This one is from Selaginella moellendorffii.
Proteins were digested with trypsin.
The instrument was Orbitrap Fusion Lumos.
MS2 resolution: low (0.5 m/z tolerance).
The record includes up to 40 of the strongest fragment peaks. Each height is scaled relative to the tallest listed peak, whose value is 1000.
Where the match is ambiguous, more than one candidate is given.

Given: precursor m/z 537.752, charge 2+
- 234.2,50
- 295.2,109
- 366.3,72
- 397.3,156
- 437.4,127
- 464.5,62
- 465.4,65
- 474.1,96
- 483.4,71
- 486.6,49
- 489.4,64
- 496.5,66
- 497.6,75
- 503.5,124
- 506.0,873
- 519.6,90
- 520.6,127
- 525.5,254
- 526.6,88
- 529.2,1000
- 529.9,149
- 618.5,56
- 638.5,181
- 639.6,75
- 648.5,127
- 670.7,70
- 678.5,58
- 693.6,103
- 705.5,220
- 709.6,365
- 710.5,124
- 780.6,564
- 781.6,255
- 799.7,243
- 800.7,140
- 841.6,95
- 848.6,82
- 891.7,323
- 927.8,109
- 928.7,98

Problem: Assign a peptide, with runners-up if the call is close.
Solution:
#1 M[+15.9949]M[+15.9949]AALQYSK: confident, 99%

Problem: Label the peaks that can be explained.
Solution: {"234.2": "y2+", "397.3": "y3+", "525.5": "y4+", "638.5": "y5+", "709.6": "y6+", "780.6": "y7+", "927.8": "y8+", "464.5": "y8++", "295.2": "b2+", "366.3": "b3+", "437.4": "b4+", "678.5": "b6+", "841.6": "b7+", "529.2": "parent-H2O++", "526.6": "y4+ isotope", "639.6": "y5+ isotope", "710.5": "y6+ isotope", "781.6": "y7+ isotope"}

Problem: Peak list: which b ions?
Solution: b2, b3, b4, b6 and b7.

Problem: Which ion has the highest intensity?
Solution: It is parent-H2O++ at m/z 529.2: the whole peptide after loss of water.